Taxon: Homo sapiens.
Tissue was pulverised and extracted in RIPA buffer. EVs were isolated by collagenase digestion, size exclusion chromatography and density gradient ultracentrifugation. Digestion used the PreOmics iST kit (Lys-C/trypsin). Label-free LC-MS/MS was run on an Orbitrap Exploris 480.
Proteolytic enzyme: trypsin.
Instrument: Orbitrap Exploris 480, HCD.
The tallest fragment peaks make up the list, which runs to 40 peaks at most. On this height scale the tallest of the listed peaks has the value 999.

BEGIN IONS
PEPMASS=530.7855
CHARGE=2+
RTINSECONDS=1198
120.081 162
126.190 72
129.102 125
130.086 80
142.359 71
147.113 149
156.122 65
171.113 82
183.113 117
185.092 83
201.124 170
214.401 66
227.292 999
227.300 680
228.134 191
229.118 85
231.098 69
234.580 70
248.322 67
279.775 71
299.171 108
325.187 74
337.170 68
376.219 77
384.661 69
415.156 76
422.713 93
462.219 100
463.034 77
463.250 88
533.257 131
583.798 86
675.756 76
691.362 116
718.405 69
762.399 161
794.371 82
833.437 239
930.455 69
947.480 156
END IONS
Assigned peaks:
- 147.113: y1 +K
- 376.219: y3 +TQ
- 463.250: y4 +S
- 691.362: y6 +DL
- 762.399: y7 +A
- 833.437: y8 +A
- 947.480: y9 +N
- 228.134: b2 +LN
- 299.171: b3 +A
- 129.102: y1-18
- 130.086: y1-17
- 930.455: y9-17
Top candidate: LNAADLSTQK - 99%
Modifications: none
Molecular formula: C44H77N13O17
Precursor mass error: +0.4 ppm
Matched intensity: 28%
From protein: Olfactomedin-like protein 2B (OLFML2B, Q68BL8)
Protein positions: 651-660
Organism: Homo sapiens
Residues whose order the peaks leave open: D5-L6, T8-Q9